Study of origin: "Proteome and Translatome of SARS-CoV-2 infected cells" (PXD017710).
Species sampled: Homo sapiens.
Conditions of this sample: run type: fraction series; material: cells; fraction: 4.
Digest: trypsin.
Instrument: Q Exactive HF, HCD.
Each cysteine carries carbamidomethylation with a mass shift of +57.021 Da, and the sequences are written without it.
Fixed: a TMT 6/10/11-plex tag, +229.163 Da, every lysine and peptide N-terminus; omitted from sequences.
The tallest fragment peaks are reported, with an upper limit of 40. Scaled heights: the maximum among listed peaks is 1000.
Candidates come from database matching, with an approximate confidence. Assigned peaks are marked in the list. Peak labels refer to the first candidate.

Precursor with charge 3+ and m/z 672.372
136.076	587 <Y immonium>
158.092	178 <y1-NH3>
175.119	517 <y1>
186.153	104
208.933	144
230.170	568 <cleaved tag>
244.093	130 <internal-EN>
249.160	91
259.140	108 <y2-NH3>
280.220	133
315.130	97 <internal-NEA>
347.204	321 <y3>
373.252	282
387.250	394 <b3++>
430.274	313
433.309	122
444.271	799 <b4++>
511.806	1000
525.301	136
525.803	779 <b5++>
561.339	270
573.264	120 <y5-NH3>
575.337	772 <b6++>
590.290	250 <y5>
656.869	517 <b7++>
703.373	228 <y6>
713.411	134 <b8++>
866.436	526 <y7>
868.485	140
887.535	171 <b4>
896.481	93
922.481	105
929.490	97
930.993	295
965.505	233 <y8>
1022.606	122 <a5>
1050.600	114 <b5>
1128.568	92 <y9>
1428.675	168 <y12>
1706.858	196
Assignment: KGENYVYINEATR (secure, 99%)
Modifications: only the fixed ones
Formula: C84[13C]8H145N21[15N]2O27
Share of listed intensity explained: 69%
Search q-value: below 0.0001
Source protein: Epiplakin (EPPK1, P58107)
Observed mass: 2014.094 Da